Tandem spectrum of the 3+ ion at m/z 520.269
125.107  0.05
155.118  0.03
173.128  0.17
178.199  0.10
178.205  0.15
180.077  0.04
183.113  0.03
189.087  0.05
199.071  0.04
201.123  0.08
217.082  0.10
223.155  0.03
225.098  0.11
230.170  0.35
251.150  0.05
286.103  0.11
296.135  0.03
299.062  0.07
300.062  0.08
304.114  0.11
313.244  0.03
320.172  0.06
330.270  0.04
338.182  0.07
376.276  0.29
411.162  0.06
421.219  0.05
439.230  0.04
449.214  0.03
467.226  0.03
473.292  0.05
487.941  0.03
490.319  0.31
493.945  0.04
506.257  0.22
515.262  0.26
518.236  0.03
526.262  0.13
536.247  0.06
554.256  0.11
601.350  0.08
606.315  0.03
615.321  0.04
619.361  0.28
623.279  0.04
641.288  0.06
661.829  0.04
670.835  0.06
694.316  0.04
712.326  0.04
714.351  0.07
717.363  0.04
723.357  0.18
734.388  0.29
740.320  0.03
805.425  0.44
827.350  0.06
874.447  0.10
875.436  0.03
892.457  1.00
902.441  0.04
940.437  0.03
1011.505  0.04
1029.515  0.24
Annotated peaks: 376.276 [y1], 490.319 [y2], 619.361 [y3], 734.388 [y4], 805.425 [y5], 892.457 [y6], 1029.515 [y7], 515.262 [y7²⁺], 615.321 [y9²⁺], 723.357 [y11²⁺], 201.123 [b2], 940.437 [b9], 473.292 [y2-NH3], 601.350 [y3-H2O], 717.363 [y4-NH3], 874.447 [y6-H2O], 875.436 [y6-NH3], 1011.505 [y7-H2O], 506.257 [y7-H2O²⁺], 606.315 [y9-H2O²⁺], 670.835 [y10-H2O²⁺], 714.351 [y11-H2O²⁺], 183.113 [b2-H2O], 173.128 [a2], 189.087 [SE-CO internal], 199.071 [SE-H2O internal], 217.082 [SE internal], 223.155 [LH-CO internal], 225.098 [HS internal], 251.150 [LH internal], 286.103 [SES-H2O internal], 296.135 [HSA internal], 304.114 [SES internal], 320.172 [SLH-H2O internal], 338.182 [SLH internal], 411.162 [HSAD internal], 467.226 [ESLH internal], 230.170 [cleaved tag]
Best match: LSESLHSADENK(tmt) - 0.99
Chemical formula: C62[13C]4H108N17[15N]O25
Calculated monoisotopic mass: 1557.7838 Da
Matched intensity: 79%
Cleavages seen: 10 of 11
Source protein: Biorientation of chromosomes in cell division protein 1-like 1 (Bod1l, E9Q6J5)
Residues: 631-642
Observed mass: 1557.785 Da

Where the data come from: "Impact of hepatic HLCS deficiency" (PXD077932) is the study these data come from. Species sampled: Mus musculus. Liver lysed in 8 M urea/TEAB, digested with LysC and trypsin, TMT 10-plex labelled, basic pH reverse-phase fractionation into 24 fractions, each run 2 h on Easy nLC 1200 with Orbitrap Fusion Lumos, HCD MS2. Sample details: run type: fraction series; material: liver; genotype: Hlcs floxed; time: 24 h fasted; tmt mix: eGFP-injected control and iCre-injected Hlcs liver knockout; fraction: 3. The digest was prepared with trypsin. The peptide ions were fragmented by HCD; the mass spectrometer was Orbitrap Fusion Lumos.